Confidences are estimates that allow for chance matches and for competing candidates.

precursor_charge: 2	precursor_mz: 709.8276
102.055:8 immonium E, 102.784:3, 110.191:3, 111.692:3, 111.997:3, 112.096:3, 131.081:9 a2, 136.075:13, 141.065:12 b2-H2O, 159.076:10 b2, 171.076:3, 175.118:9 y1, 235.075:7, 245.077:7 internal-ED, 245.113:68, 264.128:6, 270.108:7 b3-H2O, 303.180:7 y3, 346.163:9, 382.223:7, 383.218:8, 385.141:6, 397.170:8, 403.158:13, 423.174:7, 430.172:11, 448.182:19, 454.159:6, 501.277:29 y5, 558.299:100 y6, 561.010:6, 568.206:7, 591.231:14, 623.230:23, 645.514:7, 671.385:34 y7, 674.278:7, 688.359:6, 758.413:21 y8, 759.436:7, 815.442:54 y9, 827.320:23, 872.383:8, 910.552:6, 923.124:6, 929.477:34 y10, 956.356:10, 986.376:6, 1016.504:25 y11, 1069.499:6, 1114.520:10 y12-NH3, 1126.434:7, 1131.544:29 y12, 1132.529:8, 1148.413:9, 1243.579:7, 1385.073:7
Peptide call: GTEDSNGSIGPTGAR
Confidence: 99%
Also possible: nothing close
Chemical formula: C55H91N19O25
Theoretical neutral mass: 1417.6433 Da
Precursor mass error: -1.9 ppm
Explained intensity: 51%

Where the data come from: Sample conditions: run type: standard. Ions fragmented via HCD. The sample consists of synthetic peptides.